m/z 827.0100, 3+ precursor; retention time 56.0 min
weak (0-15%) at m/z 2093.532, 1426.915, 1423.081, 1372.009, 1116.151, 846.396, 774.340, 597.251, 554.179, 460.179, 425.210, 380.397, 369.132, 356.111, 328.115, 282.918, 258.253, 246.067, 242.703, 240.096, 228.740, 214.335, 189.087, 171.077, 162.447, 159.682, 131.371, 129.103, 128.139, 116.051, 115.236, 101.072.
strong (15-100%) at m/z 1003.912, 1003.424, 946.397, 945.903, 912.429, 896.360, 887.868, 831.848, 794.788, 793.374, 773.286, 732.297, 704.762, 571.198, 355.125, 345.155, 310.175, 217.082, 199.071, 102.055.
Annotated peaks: 101.072 [immonium Q] | 102.055 [a1+] | 129.103 [y1-H2O+] | 189.087 [a2+] | 199.071 [b2-H2O+] | 217.082 [b2+] | 310.175 [y2+] | 328.115 [b3-H2O+] | 425.210 [y3+] | 571.198 [b5-H2O+] | 597.251 [y5+] | 774.340 [y14++] | 793.374 [y7+] | 831.848 [y15++] | 887.868 [y16-NH3++] | 896.360 [y16++] | 945.903 [y17++] | 1003.424 [y18++]
Likeliest peptide: ESEQDVEDSQN(deam)HTGEPVGDDYK [toss-up, 60%]; or ESEQDVEDSQ(deam)NHTGEPVGDDYK [long shot, 30%]
The site of the modification is ambiguous.
From protein: Uncharacterized protein FAM241A (FAM241A, Q8N8J7)
Position in protein: 48-69
Species: Homo sapiens
Measured neutral mass: 2478.008 Da

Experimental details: The sample originates from Homo sapiens. Peptides were generated by digestion with trypsin. Fragmentation type: HCD.